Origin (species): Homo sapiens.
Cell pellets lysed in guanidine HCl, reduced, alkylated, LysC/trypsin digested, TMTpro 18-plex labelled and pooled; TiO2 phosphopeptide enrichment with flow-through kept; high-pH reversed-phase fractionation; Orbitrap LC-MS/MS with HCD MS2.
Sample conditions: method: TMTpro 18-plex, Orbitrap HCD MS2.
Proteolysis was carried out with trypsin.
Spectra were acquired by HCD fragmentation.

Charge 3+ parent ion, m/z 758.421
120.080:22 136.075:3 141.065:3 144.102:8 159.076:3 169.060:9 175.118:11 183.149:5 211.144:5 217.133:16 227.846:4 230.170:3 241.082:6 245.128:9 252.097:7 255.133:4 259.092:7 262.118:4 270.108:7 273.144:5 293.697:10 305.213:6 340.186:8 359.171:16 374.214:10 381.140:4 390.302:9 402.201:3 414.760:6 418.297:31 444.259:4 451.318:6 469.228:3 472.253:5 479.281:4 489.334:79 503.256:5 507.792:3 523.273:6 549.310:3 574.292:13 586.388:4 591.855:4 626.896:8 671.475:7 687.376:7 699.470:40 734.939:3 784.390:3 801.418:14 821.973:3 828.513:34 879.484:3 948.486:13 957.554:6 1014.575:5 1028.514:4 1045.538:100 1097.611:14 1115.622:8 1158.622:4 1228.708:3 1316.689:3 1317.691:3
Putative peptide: (tmtpro)-IAPLEEGTLPFNLAEAQR
Est. probability: 99%
Modified residues: a TMTpro tag on the N-terminus; Chemical formula: C96[13C]7H166N24[15N]2O31; Matched intensity: 83%; Source protein: Electrogenic aspartate/glutamate antiporter SLC25A13, mitochondrial (SLC25A13, Q9UJS0)
Matched peaks:
| m/z | ion |
|---|---|
| 120.080 | Imm-F |
| 141.065 | int GT-H2O |
| 159.076 | int GT |
| 175.118 | y1 |
| 183.149 | int PL-CO |
| 211.144 | int PL |
| 217.133 | int PF-CO |
| 241.082 | int EE-H2O |
| 245.128 | int PF |
| 259.092 | int EE |
| 262.118 | int FN |
| 305.213 | tag ion |
| 340.186 | int PLE |
| 359.171 | int PFN |
| 374.214 | y3 |
| 390.302 | a1 |
| 418.297 | b1 |
| 469.228 | int PLEE |
| 472.253 | int LPFN |
| 489.334 | b2 |
| 503.256 | y4 |
| 523.273 | y9(2+) |
| 574.292 | y5 |
| 586.388 | b3 |
| 671.475 | a4 |
| 687.376 | y6 |
| 699.470 | b4 |
| 784.390 | y7-NH3 |
| 801.418 | y7 |
| 828.513 | b5 |
| 948.486 | y8 |
| 957.554 | b6 |
| 1014.575 | b7 |
| 1028.514 | y9-NH3 |
| 1045.538 | y9 |
| 1097.611 | b8-H2O |
| 1115.622 | b8 |
| 1158.622 | y10 |
| 1228.708 | b9 |
| 1316.689 | y12 |
| 1317.691 | y12 isotope |